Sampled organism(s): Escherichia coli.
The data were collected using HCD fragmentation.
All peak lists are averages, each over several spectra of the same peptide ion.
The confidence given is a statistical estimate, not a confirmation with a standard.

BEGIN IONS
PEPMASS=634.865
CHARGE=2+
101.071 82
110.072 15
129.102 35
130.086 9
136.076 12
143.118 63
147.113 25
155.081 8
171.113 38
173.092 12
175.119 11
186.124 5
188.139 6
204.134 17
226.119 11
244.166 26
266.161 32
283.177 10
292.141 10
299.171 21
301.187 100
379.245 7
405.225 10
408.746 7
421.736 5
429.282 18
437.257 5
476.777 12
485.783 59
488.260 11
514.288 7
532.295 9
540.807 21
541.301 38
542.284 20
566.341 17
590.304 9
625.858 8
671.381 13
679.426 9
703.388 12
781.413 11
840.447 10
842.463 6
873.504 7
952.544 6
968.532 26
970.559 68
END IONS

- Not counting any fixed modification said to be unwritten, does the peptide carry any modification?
  No, there is none to report.

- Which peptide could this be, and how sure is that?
  GIQPGHIHKPGK (prob. 99%)

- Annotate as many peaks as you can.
  immonium Q (101.07); immonium H (110.07); y1-H2O+ (129.10); y1-NH3+ (130.09); a2+ (143.12); y1+ (147.11); int. PG (155.08); b2+ (171.11); y2-H2O+ (186.12); y2+ (204.13); int. QP (226.12); int. HK (266.16); y3-H2O+ (283.18); int. PGH (292.14); b3+ (299.17); y3+ (301.19); int. IHK (379.25); int. PGHI (405.23); y7++ (408.75); y4+ (429.28); y8++ (437.26); y9++ (485.78); y10-NH3++ (541.30); int. PGHIH (542.28); y5+ (566.34); b6+ (590.30); parent-H2O++ (625.86); y6+ (679.43); b7+ (703.39); b8+ (840.45); y8+ (873.50); y9+ (970.56)

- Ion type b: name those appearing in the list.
  b2, b3, b6, b7 and b8.